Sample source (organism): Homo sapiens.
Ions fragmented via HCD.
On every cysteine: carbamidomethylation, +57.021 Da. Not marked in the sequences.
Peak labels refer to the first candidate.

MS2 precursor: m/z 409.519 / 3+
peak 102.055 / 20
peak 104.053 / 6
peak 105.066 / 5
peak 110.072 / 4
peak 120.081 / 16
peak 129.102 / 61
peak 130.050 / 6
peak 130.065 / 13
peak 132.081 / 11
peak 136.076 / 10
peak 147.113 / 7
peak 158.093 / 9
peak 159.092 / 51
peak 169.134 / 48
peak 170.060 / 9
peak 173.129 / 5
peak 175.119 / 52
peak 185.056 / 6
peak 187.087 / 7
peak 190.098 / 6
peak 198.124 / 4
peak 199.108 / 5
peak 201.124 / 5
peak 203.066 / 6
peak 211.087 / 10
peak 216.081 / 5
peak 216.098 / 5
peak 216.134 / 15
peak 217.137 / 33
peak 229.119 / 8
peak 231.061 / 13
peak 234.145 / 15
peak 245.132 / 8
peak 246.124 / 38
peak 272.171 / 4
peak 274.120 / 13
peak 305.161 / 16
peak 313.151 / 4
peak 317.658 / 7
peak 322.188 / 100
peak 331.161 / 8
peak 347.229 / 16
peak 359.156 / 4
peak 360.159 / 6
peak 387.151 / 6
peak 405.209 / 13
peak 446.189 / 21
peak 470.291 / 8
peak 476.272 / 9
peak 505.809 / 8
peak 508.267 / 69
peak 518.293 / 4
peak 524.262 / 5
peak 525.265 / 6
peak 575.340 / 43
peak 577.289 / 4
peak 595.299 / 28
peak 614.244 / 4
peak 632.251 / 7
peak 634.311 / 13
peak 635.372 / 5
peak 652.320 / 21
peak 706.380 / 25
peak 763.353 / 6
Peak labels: y2 = 322.188, y3 = 508.267, y1 = 175.119, imm W = 159.092, y3-NH3^2+ = 246.124, y4 = 595.299, b4 = 446.189, y5 = 652.320, imm E = 102.055, imm F = 120.081, y2-NH3 = 305.161, b2 = 216.134, int DN(+0.98) = 231.061, int SW = 274.120, y5-H2O = 634.311, y1-NH3 = 158.093, b3 = 331.161, y5-H2O^2+ = 317.658, b6 = 632.251, int DN(+0.98)-CO = 203.066, y6-H2O = 763.353, b2-NH3 = 199.108, int KDN(+0.98) = 359.156, b2-H2O = 198.124, y4-H2O = 577.289, b3-H2O = 313.151, b6-H2O = 614.244
Leading candidate: SKDN(+0.98)EGSWFR 98%
Modified residues: deamidation on N4 | Calculated monoisotopic mass: 1225.5364 Da | Bonds covered: 8 of 9 | Source protein: Protein NipSnap homolog 1 (NIPSNAP1, Q9BPW8) | Precursor neutral mass: 1225.535 Da